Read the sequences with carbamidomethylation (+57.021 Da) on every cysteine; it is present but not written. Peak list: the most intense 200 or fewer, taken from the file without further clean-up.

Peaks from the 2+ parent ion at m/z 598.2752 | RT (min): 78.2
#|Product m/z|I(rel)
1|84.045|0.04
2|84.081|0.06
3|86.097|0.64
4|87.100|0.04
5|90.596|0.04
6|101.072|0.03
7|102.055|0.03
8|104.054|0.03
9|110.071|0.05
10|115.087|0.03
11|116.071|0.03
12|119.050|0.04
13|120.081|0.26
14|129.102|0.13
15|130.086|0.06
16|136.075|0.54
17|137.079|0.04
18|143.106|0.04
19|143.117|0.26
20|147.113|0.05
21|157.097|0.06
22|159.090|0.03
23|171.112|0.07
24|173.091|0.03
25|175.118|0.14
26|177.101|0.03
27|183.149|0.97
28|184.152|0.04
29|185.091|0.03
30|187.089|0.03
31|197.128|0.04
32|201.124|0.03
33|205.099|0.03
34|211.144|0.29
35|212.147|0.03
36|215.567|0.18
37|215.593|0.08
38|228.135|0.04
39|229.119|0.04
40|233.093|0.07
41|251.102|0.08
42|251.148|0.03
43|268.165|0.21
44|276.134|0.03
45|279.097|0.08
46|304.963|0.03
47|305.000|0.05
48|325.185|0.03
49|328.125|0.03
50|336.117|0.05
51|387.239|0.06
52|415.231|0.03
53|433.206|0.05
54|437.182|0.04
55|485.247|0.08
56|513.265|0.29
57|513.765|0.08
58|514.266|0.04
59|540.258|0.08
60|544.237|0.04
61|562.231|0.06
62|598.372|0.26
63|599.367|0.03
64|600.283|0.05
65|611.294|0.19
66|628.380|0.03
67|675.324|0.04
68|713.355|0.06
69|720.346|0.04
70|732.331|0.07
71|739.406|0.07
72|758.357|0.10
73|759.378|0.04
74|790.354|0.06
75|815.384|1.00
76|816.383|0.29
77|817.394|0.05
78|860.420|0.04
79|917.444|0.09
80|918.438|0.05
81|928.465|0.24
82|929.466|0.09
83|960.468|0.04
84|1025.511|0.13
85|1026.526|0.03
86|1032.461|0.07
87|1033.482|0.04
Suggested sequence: YDGFLDFYR [99%]
Elemental formula: C58H74N12O16; Error: +1.1 ppm; Explained intensity: 25%; Backbone bonds with an ion: 7 of 8; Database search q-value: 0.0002; Neutral mass: 1194.536 Da
Peak assignments: 86.097 [imm(L/I)]; 87.100 [imm(L/I) isotope]; 120.081 [imm(F)]; 136.075 [imm(Y)]; 137.079 [imm(Y) isotope]; 175.118 [y1]; 251.102 [a2]; 279.097 [b2]; 336.117 [b3]; 433.206 [internal DGFL]; 485.247 [y3]; 600.283 [y4]; 713.355 [y5]; 860.420 [y6]; 917.444 [y7]; 1032.461 [y8]

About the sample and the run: Protease: trypsin. Instrument: Q Exactive HF-X (fragmentation by HCD).